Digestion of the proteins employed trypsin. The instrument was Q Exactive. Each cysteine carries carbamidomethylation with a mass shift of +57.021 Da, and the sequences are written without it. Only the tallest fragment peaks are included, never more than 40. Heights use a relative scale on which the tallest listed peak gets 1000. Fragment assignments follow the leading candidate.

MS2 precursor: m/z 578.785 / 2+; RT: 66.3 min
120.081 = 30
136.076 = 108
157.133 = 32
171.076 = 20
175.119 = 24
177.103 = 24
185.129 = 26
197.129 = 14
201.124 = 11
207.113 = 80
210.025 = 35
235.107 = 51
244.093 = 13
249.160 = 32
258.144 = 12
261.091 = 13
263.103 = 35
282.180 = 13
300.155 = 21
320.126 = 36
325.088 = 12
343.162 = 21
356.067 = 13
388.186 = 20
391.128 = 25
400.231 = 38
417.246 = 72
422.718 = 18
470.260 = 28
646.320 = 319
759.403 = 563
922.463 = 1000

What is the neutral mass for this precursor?
M = (m/z − 1.00728) × 2 = 1155.555 Da.

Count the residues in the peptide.
Residues: 9.

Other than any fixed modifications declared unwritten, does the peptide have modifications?
No, nothing to report.

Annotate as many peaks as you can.
- 175.119: y1
- 417.246: y3
- 646.320: y5
- 759.403: y6
- 922.463: y7
- 235.107: b2
- 207.113: a2
- 343.162: internal-LND
- 136.076: imm Y

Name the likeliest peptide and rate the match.
AYYLNDLER - very high, 99%